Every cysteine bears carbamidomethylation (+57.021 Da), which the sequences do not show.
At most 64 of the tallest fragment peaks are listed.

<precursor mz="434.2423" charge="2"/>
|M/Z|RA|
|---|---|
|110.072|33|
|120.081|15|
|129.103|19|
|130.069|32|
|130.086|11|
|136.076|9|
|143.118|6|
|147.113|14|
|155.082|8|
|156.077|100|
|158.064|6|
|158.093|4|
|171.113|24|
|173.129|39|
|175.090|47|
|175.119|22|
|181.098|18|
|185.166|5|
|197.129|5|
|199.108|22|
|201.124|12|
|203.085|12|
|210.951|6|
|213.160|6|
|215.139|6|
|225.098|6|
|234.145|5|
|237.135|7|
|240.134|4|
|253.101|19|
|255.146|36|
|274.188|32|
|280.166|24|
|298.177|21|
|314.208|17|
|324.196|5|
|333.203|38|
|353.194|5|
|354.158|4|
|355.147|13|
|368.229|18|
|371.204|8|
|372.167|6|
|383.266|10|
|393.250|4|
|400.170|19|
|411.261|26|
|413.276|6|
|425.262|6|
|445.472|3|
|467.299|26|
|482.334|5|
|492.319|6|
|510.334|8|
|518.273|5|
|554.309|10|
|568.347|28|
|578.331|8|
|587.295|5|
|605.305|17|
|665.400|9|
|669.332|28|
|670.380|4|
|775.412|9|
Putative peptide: MAPTVLVH - firm
Molecular formula: C39H66N10O10S
Calculated monoisotopic mass: 866.4684 Da
Precursor mass error: +1.9 ppm
From protein: BCL-6 corepressor (BCOR, Q6W2J9)
Protein's organism: Homo sapiens
Observed mass: 866.470 Da
Interpreted peaks:
* 156.077 = y_1
* 255.146 = y_2
* 368.229 = y_3
* 467.299 = y_4
* 568.347 = y_5
* 665.400 = y_6
* 333.203 = y_6^2+
* 203.085 = b_2
* 237.135 = y_2-H2O
* 324.196 = y_6-H2O^2+
* 175.090 = a_2
* 280.166 = int PTV-H2O
* 298.177 = int PTV
* 314.208 = int TVL
* 411.261 = int PTVL
* 413.276 = int TVLV
* 510.334 = int PTVLV
* 110.072 = Imm-H
Probably co-isolated: EALTNGLSFHSK, 3+, precursor 435.23. Ions: y_1 147.113, y_2 234.145, y_3 371.204, y_4 518.273, y_5 605.305, y_7 775.412

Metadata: The sample analysed here came from Homo sapiens. Peptide fragmentation: HCD.